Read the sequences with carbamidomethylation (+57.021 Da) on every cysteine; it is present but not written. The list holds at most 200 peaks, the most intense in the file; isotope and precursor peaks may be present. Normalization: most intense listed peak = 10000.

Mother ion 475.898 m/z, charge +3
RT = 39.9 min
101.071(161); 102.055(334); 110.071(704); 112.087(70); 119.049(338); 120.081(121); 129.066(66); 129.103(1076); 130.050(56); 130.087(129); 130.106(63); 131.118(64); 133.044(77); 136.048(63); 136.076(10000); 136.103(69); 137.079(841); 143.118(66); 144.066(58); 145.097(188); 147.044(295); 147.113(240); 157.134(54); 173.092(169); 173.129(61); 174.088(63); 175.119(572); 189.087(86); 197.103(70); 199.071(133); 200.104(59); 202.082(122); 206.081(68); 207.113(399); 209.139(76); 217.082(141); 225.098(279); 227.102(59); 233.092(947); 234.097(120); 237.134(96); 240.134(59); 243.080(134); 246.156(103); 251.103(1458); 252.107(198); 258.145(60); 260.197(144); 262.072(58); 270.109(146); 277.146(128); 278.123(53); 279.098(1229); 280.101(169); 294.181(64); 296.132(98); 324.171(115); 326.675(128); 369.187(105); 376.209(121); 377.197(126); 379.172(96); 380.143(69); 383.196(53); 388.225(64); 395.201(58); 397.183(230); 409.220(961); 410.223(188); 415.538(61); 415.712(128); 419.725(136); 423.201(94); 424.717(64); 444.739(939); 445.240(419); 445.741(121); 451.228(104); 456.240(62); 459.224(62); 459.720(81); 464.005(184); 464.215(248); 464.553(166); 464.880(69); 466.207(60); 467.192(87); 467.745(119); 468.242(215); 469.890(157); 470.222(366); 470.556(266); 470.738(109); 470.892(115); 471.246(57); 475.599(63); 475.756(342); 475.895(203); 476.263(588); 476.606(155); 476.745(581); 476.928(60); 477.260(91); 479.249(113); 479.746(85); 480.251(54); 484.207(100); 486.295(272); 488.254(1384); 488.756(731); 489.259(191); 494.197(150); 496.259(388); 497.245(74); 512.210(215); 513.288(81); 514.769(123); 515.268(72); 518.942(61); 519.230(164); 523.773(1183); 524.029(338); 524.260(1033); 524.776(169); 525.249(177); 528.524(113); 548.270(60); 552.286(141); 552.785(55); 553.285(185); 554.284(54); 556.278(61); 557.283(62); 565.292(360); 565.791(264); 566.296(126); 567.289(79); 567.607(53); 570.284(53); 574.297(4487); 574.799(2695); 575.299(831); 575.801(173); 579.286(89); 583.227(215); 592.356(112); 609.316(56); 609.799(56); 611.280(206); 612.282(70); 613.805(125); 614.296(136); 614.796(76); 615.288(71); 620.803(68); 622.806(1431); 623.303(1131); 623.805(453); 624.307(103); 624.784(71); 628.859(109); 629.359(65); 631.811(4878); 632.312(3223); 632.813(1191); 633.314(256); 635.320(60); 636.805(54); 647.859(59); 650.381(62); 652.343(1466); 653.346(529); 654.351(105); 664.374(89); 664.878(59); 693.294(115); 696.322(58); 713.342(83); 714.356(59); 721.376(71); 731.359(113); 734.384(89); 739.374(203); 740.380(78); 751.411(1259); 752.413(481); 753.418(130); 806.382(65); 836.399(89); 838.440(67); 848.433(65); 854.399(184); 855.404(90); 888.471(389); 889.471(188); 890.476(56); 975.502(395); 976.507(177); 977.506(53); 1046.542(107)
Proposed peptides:
- YDTASHVKDYAR | confident, 99%
Monoisotopic mass: 1424.6684 Da
Bonds covered: 10 of 11
Precursor neutral mass: 1424.672 Da
Termini: one end was not made by the enzyme
Peak annotations:
ion	m/z
y1	175.119
y2	246.156
y3	409.220
y5	652.343
y5²⁺	326.675
y6	751.411
y6²⁺	376.209
y7	888.471
y7²⁺	444.739
y8	975.502
y8²⁺	488.254
y9	1046.542
y9²⁺	523.773
y10²⁺	574.297
y11²⁺	631.811
b2	279.098
b3	380.143
y5-NH3	635.320
y6-NH3	734.384
y8-H2O²⁺	479.249
y9-H2O²⁺	514.769
y10-H2O²⁺	565.292
y11-H2O²⁺	622.806
a2	251.103
precursor-H2O³⁺	469.890
precursor-NH3³⁺	470.222
precursor³⁺	475.895
precursor²⁺	713.342
int TA-CO	145.097
int TA	173.092
int DT-CO	189.087
int SH-CO	197.103
int DT-H2O	199.071
int HV-CO	209.139
int DT	217.082
int SH	225.098
int HV	237.134
int TASH	397.183
imm(H)	110.071
imm(R-NH3)	112.087
imm(Y)	136.076
imm(Y)+i	137.079
a2+i	252.107
b2+i	280.101
y3+i	410.223
y7²⁺+i	445.240
y7²⁺+2i	445.741
precursor-NH3³⁺+i	470.556
precursor-NH3³⁺+2i	470.892
y8-H2O²⁺+i	479.746
y8-H2O²⁺+2i	480.251
y8²⁺+i	488.756
y8²⁺+2i	489.259
y9-H2O²⁺+i	515.268
y10-H2O²⁺+i	565.791
y10-H2O²⁺+2i	566.296
y10²⁺+i	574.799
y10²⁺+2i	575.299
y10²⁺+3i	575.801
y11-H2O²⁺+i	623.303
y11-H2O²⁺+2i	623.805
y11-H2O²⁺+3i	624.307
y11²⁺+i	632.312
y11²⁺+2i	632.813
y11²⁺+3i	633.314
y5+i	653.346
y5+2i	654.351
y6+i	752.413
y6+2i	753.418
y7+i	889.471
y7+2i	890.476
y8+i	976.507
y8+2i	977.506

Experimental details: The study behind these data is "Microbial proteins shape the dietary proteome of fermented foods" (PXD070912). Conditions of this sample: material: tempeh; extract: SDS lysate, S-Trap tryptic peptides. The sample was digested using trypsin. Peptides were fragmented with HCD and the spectra were recorded on Orbitrap Exploris 480.